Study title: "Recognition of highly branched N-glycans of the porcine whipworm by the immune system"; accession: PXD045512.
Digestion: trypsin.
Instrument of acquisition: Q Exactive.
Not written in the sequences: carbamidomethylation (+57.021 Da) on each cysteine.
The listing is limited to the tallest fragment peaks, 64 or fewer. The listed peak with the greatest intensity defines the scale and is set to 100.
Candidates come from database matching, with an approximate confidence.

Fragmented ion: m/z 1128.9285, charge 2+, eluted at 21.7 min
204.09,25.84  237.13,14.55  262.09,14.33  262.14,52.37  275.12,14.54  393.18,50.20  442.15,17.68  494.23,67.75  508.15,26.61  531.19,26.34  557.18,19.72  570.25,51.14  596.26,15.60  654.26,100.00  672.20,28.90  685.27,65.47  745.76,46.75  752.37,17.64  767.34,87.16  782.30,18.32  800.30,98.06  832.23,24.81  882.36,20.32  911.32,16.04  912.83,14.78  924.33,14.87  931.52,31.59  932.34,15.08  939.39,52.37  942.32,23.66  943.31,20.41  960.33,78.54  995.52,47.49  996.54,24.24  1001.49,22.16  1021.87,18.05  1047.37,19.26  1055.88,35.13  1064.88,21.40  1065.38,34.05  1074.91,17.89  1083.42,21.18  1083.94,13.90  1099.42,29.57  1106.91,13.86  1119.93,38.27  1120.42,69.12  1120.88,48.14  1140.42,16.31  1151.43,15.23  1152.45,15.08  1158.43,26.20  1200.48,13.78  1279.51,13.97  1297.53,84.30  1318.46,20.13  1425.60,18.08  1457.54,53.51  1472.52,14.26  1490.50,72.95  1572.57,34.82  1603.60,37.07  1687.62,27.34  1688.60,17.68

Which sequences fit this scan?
{"KSCGHDDCPTCGDICTMDK": "near certain, 99%"}

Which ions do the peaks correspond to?
654.26: y(5)
800.30: b(7)
767.34: y(6)
1297.53: y(11)
960.33: b(8)
1490.50: b(13)
1120.42: precursor-17^2
494.23: y(4)
685.27: b(6)
1457.54: y(12)
262.14: y(2)
939.39: y(8)
570.25: b(5)
393.18: y(3)
745.76: b(13)^2
1119.93: precursor-18^2
1603.60: b(14)
1055.88: b(18)^2
1572.57: y(13)
1065.38: y(18)^2 M+1
1099.42: y(9)
1687.62: y(14)
508.15: internal CTMD
531.19: internal PTCGD
1158.43: b(10)
942.32: b(8)-18
1064.88: y(18)^2
943.31: b(8)-17
882.36: y(7)
1318.46: b(11)
1047.37: b(18)-17^2
782.30: b(7)-18
442.15: internal SCGH
1140.42: b(10)-18
932.34: y(16)-18^2
924.33: b(16)-17^2
912.83: y(15)^2
262.09: internal TC
1472.52: b(13)-18
1279.51: y(11)-18
1200.48: y(10)

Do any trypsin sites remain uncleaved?
The count is 1, after K1.

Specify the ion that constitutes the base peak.
Peak at m/z 654.26, assigned y(5): the last 5 residues (CTMDK), charge 1+.

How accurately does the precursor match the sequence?
The theoretical m/z is 1128.9260, which gives an error of +2.2 ppm.